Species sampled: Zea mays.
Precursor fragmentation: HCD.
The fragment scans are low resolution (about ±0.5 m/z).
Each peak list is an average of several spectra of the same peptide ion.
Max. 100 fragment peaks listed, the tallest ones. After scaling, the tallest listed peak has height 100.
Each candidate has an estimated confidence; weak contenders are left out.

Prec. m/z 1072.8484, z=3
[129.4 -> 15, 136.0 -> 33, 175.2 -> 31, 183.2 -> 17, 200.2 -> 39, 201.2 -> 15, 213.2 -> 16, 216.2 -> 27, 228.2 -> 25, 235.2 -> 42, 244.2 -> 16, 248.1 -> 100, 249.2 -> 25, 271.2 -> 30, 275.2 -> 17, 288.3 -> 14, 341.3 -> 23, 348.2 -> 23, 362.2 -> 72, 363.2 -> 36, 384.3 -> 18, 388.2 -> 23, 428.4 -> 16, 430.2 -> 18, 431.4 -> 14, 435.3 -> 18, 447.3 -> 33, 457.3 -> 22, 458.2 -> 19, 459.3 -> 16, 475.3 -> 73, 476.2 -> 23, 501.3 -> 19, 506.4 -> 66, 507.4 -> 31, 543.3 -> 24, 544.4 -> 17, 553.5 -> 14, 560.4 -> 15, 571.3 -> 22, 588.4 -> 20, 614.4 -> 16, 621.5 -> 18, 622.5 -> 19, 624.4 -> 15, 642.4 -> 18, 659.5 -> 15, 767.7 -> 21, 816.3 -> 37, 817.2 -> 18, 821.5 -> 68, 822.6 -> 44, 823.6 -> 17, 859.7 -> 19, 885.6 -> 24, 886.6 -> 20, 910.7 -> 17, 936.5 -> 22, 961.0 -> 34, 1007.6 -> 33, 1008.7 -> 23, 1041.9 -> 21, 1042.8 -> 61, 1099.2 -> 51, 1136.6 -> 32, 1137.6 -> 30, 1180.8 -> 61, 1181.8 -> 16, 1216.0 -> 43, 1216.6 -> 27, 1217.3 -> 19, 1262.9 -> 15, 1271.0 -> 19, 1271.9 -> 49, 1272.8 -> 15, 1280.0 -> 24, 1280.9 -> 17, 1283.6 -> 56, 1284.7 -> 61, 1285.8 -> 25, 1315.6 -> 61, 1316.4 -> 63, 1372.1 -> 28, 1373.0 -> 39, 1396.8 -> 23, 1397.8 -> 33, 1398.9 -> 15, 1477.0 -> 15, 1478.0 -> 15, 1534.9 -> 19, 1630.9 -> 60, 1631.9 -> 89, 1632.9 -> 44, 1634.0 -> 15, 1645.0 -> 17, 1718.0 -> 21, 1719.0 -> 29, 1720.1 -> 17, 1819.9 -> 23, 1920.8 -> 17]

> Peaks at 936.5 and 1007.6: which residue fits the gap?
The gap is 71.1, which matches alanine (A), residue mass 71.0.

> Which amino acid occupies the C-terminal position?
R = arginine.

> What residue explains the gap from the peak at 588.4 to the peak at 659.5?
Difference 71.1, in line with alanine (A) (residue mass 71.0).

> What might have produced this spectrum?
1. SC[+57.0215]NLLAQAYLYTTSPHLFEADAEDAFIR	0.99

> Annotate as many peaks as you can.
immonium Y (136.0), y1 (175.2), b2 (248.1), y2 (288.3), b3 (362.2), y3 (435.3), a4 (447.3), b4-18 (457.3), b4 (475.3), b4+i (476.2), y4 (506.4), a5 (560.4), b5-17 (571.3), b5 (588.4), y5 (621.5), y11^2 or b6-17 (642.4), b6 (659.5), y13^2 (767.7), y14^2 (816.3), y7 (821.5), y7+i (822.6), y15^2 (859.7), y8 (936.5), y9 (1007.6), y9+i (1008.7), y10 (1136.6), y21^2 (1216.0), y22^2 (1280.0), y11 (1283.6), y23^2 (1315.6), y24^2 (1372.1), y12 (1396.8), y14 (1630.9), y15 (1718.0)